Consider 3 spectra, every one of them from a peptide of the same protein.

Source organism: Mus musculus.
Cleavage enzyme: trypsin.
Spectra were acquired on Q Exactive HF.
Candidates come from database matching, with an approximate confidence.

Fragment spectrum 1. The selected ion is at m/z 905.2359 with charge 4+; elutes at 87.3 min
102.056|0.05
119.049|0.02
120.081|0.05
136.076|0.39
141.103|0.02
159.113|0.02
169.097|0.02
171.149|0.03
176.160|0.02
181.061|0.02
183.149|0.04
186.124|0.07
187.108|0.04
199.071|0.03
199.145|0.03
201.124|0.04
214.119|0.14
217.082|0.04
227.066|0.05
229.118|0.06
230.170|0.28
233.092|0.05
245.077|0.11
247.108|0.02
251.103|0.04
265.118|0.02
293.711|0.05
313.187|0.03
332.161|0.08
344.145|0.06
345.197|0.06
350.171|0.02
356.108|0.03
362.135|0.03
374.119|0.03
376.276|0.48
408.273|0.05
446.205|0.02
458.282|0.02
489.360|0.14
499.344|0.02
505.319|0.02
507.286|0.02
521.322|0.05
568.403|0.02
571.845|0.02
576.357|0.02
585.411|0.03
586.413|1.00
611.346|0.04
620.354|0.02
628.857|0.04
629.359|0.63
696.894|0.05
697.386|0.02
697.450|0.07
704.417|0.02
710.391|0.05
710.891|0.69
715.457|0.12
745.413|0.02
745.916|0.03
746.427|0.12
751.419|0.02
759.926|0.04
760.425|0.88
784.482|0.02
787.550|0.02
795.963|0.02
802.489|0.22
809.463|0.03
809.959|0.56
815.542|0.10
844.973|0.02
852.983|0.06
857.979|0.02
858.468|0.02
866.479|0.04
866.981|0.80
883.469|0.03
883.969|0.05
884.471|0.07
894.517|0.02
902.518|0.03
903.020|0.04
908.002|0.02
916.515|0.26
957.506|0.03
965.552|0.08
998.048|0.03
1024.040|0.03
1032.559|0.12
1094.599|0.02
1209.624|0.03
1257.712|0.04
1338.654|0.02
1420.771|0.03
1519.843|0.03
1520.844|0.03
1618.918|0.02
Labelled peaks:
376.28  y1
489.36  y2
586.41  y3
293.71  y3++
715.46  y4
802.49  y5
965.55  y6
1094.60  y7
1209.62  y8
1338.65  y9
345.20  b1
458.28  b2
815.54  b3
408.27  b3++
521.32  b5++
571.85  b6++
1257.71  b7
629.36  b7++
1420.77  b8
710.89  b8++
1519.84  b9
760.43  b9++
1618.92  b10
809.96  b10++
866.98  b11++
916.52  b12++
998.05  b13++
568.40  y3-H2O
697.45  y4-H2O
784.48  y5-H2O
620.35  b7-H2O++
751.42  b9-H2O++
857.98  b11-H2O++
858.47  b11-NH3++
908.00  b12-NH3++
1032.56  b14-H2O++
787.55  a3
159.11  int(SV-CO)
169.10  int(SV-H2O)
171.15  int(VV-CO)
186.12  int(VN-CO)
187.11  int(SV)
199.07  int(TD-H2O)
199.15  int(VV)
201.12  int(VE-CO)
214.12  int(VN)
217.08  int(TD)
227.07  int(ED-H2O)
229.12  int(VE)
233.09  int(YS-H2O)
245.08  int(ED)
251.10  int(YS)
313.19  int(VVN)
332.16  int(VYS-H2O)
344.15  int(VED)
350.17  int(VYS)
356.11  int(EDE-H2O)
374.12  int(EDE)
102.06  immonium E
136.08  immonium Y
230.17  intact tag
1520.84  b9 isotope
Best candidate: [+229.1629]-DLK[+229.1629]PETDYVVNVYSVVEDEYSEPLK[+229.1629]
Reliability: 99%

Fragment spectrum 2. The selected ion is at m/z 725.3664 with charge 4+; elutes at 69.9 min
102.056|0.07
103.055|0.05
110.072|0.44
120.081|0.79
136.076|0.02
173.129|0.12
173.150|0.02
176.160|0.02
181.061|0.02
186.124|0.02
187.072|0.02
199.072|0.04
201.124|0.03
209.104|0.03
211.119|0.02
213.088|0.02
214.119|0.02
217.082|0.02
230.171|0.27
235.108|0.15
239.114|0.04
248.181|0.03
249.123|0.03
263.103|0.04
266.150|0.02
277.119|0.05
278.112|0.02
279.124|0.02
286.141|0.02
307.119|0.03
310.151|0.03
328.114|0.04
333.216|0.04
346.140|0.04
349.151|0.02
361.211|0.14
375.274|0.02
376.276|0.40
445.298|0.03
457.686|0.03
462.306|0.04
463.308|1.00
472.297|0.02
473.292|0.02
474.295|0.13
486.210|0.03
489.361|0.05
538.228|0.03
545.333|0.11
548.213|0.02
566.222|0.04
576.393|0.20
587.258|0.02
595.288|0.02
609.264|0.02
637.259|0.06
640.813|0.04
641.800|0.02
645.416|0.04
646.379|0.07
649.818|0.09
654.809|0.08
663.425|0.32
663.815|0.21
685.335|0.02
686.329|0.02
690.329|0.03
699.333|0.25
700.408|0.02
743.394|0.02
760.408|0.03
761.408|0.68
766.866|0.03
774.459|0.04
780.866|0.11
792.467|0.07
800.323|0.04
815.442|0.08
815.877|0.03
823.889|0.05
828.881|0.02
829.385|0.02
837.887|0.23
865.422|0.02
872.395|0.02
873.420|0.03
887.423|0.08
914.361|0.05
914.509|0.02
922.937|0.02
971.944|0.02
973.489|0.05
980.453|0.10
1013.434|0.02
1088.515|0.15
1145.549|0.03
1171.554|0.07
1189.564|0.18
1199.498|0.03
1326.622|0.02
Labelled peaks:
376.28  y1
463.31  y2
576.39  y3
663.43  y4
792.47  y5
361.21  b1
474.30  b2
545.33  b3
646.38  b4
761.41  b5
973.49  b7
1088.52  b8
1189.56  b9
1326.62  b10
663.82  b10++
699.33  b11++
780.87  b12++
837.89  b13++
887.42  b14++
922.94  b15++
980.45  b16++
445.30  y2-H2O
645.42  y4-H2O
774.46  y5-H2O
743.39  b5-H2O
1171.55  b9-H2O
654.81  b10-H2O++
690.33  b11-H2O++
828.88  b13-H2O++
971.94  b16-NH3++
333.22  a1
173.13  int(SL-CO)
186.12  int(NV-CO)
187.07  int(AD)
199.07  int(TD-H2O)
201.12  int(SL)
209.10  int(HA)
211.12  int(TH-CO)
213.09  int(DP)
214.12  int(NV)
217.08  int(TD)
235.11  int(AY)
239.11  int(TH)
249.12  int(FE-CO)
263.10  int(DF)
277.12  int(FE)
278.11  int(YN)
286.14  int(VAD)
310.15  int(THA)
328.11  int(DPD)
349.15  int(AYN)
486.21  int(HAYN)
566.22  int(PDDTH)
637.26  int(PDDTHA)
102.06  immonium E
110.07  immonium H
120.08  immonium F
136.08  immonium Y
230.17  intact tag
829.39  b13-H2O++ isotope
Best candidate: [+229.1629]-MIATDPDDTHAYNVADFESLSK[+229.1629]
Reliability: 99%

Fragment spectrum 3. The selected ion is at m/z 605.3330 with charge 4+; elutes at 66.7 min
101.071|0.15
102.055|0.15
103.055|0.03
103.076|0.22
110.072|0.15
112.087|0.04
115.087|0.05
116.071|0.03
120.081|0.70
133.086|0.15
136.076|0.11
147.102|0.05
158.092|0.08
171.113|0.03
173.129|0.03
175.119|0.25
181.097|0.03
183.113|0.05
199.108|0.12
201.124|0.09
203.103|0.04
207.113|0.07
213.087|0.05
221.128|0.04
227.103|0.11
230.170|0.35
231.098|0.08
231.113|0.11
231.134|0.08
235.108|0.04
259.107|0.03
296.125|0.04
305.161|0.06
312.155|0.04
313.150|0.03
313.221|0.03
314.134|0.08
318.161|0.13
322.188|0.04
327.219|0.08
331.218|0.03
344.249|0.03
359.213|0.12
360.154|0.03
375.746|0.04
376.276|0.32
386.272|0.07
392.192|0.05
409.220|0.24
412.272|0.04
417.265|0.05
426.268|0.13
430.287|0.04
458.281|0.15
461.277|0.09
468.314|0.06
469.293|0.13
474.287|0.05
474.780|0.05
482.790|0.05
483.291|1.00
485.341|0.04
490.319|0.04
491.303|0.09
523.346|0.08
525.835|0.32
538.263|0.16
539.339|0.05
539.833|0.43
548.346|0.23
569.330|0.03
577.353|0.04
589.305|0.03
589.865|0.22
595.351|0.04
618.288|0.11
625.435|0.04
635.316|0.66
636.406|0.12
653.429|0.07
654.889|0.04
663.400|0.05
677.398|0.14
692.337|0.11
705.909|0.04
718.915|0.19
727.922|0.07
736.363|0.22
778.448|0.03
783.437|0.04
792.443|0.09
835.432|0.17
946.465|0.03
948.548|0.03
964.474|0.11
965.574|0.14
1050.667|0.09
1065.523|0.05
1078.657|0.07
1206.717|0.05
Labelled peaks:
175.12  y1
322.19  y2
409.22  y3
538.26  y4
635.32  y5
318.16  y5++
736.36  y6
835.43  y7
964.47  y8
1065.52  y9
386.27  b1
485.34  b2
653.43  b4
327.22  b4++
375.75  b5++
426.27  b6++
965.57  b7
483.29  b7++
1078.66  b8
539.83  b8++
1206.72  b9
677.40  b10++
727.92  b11++
792.44  b12++
158.09  y1-NH3
305.16  y2-NH3
392.19  y3-NH3
618.29  y5-NH3
946.47  y8-H2O
468.31  b2-NH3
636.41  b4-NH3
417.27  b6-H2O++
948.55  b7-NH3
474.29  b7-H2O++
474.78  b7-NH3++
595.35  b9-NH3++
718.92  b11-H2O++
783.44  b12-H2O++
625.44  a4
1050.67  a8
171.11  int(PT-CO)
173.13  int(VT-CO)
181.10  int(PT-H2O)
183.11  int(VT-H2O)
199.11  int(PT)
201.12  int(VT)
203.10  int(TE-CO)
207.11  int(SF-CO)
213.09  int(TE-H2O)
227.10  int(PE)
231.10  int(TE)
235.11  int(SF)
296.13  int(PES-H2O)
313.15  int(PTN)
314.13  int(PES)
101.07  immonium Q
102.06  immonium E
112.09  immonium R-NH3
120.08  immonium F
230.17  intact tag
Best candidate: [+229.1629]-RVPAPTNLQFTEVTPESFR
Reliability: 99%

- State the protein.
  Collagen alpha-1(XII) chain (Col12a1, Q60847).